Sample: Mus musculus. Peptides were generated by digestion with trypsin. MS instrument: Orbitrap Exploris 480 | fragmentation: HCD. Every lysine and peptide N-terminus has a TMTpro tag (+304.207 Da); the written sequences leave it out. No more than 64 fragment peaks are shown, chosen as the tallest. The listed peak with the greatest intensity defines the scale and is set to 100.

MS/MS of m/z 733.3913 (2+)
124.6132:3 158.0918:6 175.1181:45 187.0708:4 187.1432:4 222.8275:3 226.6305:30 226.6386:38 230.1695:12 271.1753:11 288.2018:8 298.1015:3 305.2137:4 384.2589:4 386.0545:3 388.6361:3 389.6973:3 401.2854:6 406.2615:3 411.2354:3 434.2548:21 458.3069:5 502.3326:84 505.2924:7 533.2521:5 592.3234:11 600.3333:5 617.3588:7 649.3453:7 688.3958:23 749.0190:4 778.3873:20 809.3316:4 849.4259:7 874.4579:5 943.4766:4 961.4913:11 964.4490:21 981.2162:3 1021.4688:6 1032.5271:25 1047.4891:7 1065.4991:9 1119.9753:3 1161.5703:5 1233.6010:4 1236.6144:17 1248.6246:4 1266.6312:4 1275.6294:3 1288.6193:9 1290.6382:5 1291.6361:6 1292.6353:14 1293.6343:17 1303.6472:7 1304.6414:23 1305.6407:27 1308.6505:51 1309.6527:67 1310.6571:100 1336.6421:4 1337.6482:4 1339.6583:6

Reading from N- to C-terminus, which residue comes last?
Arginine, symbol R.

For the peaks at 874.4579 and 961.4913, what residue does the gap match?
The residue matching the gap of 87.0334 is serine (S), residue mass 87.0320.

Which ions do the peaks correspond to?
y4+ (502.3326), y1+ (175.1181), y10+ (1032.5271), y6+ (688.3958), b7+ (964.4490), b1+ (434.2548), b5+ (778.3873), y9+ (961.4913), y2-NH3+ (271.1753), b3+ (592.3234), b8+ (1065.4991), y2+ (288.2018), b6+ (849.4259), y5+ (617.3588), b4+ (649.3453), b2+ (505.2924), b8-H2O+ (1047.4891), y3+ (401.2854), y1-NH3+ (158.0918), y8+ (874.4579), y5-NH3+ (600.3333), int(GE) (187.0708), y9-H2O+ (943.4766), y3-NH3+ (384.2589), cleaved tag (305.2137), a1+ (406.2615)

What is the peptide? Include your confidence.
EASGEADTLLR
Chance of being right: 99%
Alternative assignments: none close

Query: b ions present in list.
b1, b2, b3, b4, b5, b6, b7 and b8.